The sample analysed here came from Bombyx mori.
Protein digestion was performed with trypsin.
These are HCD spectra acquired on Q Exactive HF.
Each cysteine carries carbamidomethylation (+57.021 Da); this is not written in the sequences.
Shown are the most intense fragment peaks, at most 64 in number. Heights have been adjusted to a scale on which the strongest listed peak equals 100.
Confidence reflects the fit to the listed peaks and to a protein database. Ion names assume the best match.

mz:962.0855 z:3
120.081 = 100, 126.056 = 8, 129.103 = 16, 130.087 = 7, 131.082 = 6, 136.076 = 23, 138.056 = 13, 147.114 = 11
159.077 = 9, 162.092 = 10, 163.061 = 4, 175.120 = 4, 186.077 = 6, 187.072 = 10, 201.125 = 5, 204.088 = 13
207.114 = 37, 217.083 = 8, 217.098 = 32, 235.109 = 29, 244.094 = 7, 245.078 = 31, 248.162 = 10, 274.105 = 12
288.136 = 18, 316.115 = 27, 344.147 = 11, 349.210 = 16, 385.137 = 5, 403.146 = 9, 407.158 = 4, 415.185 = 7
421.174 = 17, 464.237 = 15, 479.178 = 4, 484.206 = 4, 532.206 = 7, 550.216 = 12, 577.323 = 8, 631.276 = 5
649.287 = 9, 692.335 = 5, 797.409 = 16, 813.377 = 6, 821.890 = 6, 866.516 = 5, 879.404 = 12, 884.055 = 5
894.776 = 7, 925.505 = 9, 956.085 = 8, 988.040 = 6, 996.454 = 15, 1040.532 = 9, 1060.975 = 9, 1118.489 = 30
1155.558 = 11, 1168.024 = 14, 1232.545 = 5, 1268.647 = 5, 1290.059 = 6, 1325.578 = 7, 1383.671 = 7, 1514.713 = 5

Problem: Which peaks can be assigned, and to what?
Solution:
120.08 → imm F
207.11 → a_2+
217.10 → b_2-H2O+
245.08 → int DE
1118.49 → y_19++
235.11 → b_2+
316.12 → int ADE
136.08 → imm Y
288.14 → b_3-H2O+
421.17 → b_4+
129.10 → y_1-H2O+
797.41 → y_7+
349.21 → y_3+
996.45 → y_17++
464.24 → y_4+
1168.02 → y_20++
550.22 → b_5+
274.11 → int SAD
879.40 → y_15++
147.11 → y_1+
344.15 → int DEV
1155.56 → y_10+
248.16 → y_2+
187.07 → int AD
925.51 → y_8+
649.29 → b_6+
1060.98 → y_18++
159.08 → int SA
1040.53 → y_9+
403.15 → int SADE
217.08 → int DT
956.09 → p-H2O+++
577.32 → y_5+
130.09 → y_1-NH3+
1383.67 → y_12+
532.21 → b_5-H2O+
1325.58 → y_23++
415.19 → int ADEV
244.09 → int DQ
1290.06 → y_22++
813.38 → y_14-NH3++
131.08 → int SA-CO
821.89 → y_14++
692.34 → y_12++
1232.55 → y_21++
1268.65 → y_11+
884.06 → y_23+++
631.28 → b_6-H2O+
1514.71 → y_13+
479.18 → int DEAY
407.16 → int YDQ

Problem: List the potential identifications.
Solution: FSADEVDEAYDQMDIDDKGYIDTTK (secure)